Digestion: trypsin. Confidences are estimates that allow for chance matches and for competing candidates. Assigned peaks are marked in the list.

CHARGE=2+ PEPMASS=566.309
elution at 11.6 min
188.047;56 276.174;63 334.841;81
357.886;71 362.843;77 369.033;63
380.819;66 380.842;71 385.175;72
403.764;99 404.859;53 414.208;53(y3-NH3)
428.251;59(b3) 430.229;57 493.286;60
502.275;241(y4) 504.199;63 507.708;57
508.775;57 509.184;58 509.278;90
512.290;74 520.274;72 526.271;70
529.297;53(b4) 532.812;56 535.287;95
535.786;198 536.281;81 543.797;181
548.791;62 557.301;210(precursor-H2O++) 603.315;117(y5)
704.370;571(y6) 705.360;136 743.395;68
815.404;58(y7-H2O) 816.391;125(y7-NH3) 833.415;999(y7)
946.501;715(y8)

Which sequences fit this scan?
[Carbamidomethyl]-KLETTAQQR
Chance of being right: 0.85
Close rivals: nothing close

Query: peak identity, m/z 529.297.
For m/z 529.297, the assignment is b4: the first 4 residues (KLET), charge 1+.

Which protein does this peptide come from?
Bifunctional 3'-5' exonuclease/ATP-dependent helicase WRN (WRN, Q14191), residues 5 to 13.

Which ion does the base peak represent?
The identity of the m/z 833.415 peak is y7: the last 7 residues (ETTAQQR), charge 1+.